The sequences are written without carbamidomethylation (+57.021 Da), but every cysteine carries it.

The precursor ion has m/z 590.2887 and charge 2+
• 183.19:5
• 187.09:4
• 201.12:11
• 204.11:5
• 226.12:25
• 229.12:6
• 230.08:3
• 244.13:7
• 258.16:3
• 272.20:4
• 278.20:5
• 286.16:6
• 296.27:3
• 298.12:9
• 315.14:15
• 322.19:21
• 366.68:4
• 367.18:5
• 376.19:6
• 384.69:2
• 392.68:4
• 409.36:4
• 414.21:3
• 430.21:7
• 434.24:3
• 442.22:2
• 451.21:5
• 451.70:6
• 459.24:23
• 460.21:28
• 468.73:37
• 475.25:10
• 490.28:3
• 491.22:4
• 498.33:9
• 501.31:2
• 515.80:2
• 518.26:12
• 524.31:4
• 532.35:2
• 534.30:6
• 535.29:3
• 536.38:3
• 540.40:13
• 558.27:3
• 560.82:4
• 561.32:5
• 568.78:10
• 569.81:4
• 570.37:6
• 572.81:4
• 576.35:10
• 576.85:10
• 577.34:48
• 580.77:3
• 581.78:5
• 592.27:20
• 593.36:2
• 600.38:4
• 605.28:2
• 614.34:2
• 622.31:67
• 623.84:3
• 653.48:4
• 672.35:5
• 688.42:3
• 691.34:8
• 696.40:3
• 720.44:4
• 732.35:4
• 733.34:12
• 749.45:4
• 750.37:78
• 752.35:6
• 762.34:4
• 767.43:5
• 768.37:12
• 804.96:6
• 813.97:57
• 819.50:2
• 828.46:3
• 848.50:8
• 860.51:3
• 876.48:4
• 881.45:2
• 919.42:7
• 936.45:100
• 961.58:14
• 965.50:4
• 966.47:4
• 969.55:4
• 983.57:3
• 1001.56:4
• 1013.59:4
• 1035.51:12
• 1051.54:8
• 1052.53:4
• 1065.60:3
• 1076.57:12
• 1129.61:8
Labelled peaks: y2 +FR = 322.19, y3 +H = 459.24, y4 +Y = 622.31, y5 +Q = 750.37, y6 +W = 936.45, y6++ = 468.73, y7 +V = 1035.51, y7++ = 518.26, b2 +(+43.01)-TV = 244.13, b3 +W = 430.21, b4 +Q = 558.27, y3-NH3 = 442.22, y4-NH3 = 605.28, y5-NH3 = 733.34, y5-NH3++ = 367.18, y6-NH3 = 919.42, y6-NH3++ = 460.21, b2-H2O = 226.12, internal VW-CO = 258.16, internal VW = 286.16, internal WQ = 315.14, internal VWQ = 414.21
Shortlist:
1) (+43.01)-TVWQYHFR (near certain)
Formula: C56H74N16O13; Precursor error: +0.6 ppm; Intensity explained: 48%; Source protein: Tyrosine-protein phosphatase non-receptor type 11 (PTPN11, Q06124); Residues: 414-421; Protein's organism: Homo sapiens; Order not fixed by the main ion series: F7-R8

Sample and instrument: The specimen is from Homo sapiens. Conditions of this sample: strain: BT-474; material: cultured breast cancer cells; extract: full proteome, hydrophilic strong anion exchange fractionation; fraction: 10. The sample was digested using trypsin. Fragmentation technique: HCD.